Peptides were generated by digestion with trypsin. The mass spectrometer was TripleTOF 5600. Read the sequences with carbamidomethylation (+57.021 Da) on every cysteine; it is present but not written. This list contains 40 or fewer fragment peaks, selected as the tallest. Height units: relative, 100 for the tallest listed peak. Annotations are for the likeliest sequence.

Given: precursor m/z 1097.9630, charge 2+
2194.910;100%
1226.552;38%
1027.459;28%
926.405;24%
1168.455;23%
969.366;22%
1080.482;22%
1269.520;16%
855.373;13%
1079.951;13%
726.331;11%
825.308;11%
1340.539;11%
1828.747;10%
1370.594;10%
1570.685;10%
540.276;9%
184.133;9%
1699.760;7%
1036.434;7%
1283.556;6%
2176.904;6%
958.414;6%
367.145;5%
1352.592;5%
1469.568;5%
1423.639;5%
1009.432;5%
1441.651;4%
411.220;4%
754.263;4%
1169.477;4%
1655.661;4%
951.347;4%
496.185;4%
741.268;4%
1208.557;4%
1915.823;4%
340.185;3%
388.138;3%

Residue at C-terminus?
S, that is, serine.

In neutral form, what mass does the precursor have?
Applying (m/z − 1.00728) × 2 yields 2193.911 Da.

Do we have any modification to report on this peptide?
No.

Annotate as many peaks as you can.
ion	m/z
y4	367.145
y5	496.185
y7	754.263
y8	825.308
y10	969.366
y12	1168.455
y13	1269.520
y14	1340.539
y15	1469.568
y17	1655.661
b3	340.185
b4	411.220
b5	540.276
b7	726.331
b8	855.373
b9	926.405
b10	1027.459
b12	1226.552
b13	1283.556
b14	1370.594
b15	1441.651
b16	1570.685
b17	1699.760
b18	1828.747
b19	1915.823
y10-H2O	951.347
b10-H2O	1009.432
b11-H2O	1080.482
b12-H2O	1208.557
b14-H2O	1352.592
b15-H2O	1423.639
p	2194.910

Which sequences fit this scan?
PLEAEGEEATAQGSAEEESSSS [99%]